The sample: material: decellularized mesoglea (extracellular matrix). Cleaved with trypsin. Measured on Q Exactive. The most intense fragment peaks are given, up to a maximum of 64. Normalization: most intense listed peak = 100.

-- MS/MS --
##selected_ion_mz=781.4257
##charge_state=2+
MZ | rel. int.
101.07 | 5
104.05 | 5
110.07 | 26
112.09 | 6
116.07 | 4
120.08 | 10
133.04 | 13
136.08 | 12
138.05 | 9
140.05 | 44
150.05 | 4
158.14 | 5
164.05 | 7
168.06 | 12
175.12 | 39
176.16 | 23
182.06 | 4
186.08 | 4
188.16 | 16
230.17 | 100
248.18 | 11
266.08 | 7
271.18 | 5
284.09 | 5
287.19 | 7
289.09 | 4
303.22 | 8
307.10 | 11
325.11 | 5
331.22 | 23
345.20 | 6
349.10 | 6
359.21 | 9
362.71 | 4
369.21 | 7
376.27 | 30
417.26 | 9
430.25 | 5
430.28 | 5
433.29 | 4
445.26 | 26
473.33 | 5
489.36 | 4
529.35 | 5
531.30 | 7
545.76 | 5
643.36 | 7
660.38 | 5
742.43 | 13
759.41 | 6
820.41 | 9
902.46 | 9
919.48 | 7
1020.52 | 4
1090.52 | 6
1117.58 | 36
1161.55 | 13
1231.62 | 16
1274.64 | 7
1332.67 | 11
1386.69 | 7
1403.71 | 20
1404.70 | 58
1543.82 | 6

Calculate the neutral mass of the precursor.
With 1.00728 as the proton mass, (m/z − 1.00728) × 2 = 1560.837 Da.

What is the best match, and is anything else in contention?
[TMT6plex]-TNPTVC[Carbamidomethyl]MGALIR (99%)

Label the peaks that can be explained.
104.05,M immonium
112.09,R-NH3 immonium
133.04,C(cam) immonium
175.12,y1
230.17,cleaved tag
271.18,y2-NH3
303.22,a1
331.22,b1
349.10,internal C[Carbamidomethyl]MG
417.26,a2
445.26,b2
529.35,y5
643.36,b4
660.38,y6
742.43,b5
820.41,y7
902.46,b6
919.48,y8
1090.52,b8
1117.58,y10
1161.55,b9
1231.62,y11
1274.64,b10

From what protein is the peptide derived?
TOG domain-containing protein (NEMVEDRAFT_v1g183698, A7RZB8), residues 1644 to 1655.

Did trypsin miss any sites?
Zero missed sites.